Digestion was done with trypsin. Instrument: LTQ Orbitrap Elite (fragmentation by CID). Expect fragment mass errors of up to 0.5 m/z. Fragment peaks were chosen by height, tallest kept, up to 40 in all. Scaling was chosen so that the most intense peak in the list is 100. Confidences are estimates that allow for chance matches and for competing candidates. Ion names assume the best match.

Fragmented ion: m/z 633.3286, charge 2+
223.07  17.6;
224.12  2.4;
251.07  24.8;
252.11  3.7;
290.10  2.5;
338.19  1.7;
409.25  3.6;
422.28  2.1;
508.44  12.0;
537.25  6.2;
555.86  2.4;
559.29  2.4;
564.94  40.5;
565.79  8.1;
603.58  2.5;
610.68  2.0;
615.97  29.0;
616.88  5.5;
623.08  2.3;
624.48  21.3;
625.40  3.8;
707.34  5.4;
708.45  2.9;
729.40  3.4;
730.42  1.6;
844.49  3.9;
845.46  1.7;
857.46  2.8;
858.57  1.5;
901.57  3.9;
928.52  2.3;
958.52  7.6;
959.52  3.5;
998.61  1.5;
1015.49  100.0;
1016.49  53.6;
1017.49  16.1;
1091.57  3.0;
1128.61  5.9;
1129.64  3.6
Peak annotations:
* 338.19 = y2 +YR
* 409.25 = y3 +A
* 537.25 = y4 +Q
* 707.34 = y5 +K[+42.0106]
* 844.49 = y6 +H
* 901.57 = y7 +G
* 958.52 = y8 +G
* 1015.49 = y9 +G
* 508.44 = y9^2+
* 1128.61 = y10 +I
* 564.94 = y10^2+
* 251.07 = b2 +HI
* 422.28 = b5 +GGG
* 559.29 = b6 +H
* 729.40 = b7 +K[+42.0106]
* 857.46 = b8 +Q
* 928.52 = b9 +A
* 1091.57 = b10 +Y
* 290.10 = b3-18
* 223.07 = a2
* 624.48 = parent-18^2+
* 708.45 = y5 isotope
* 730.42 = b7 isotope
* 845.46 = y6 isotope
* 858.57 = b8 isotope
* 959.52 = y8 isotope
* 1016.49 = y9 isotope
* 1129.64 = y10 isotope
Ranked matches: {"HIGGGHK[+42.0106]QAYR": "very strong"}
Theoretical neutral mass: 1264.6425 Da | Error: +0.1 ppm | Matched intensity: 81%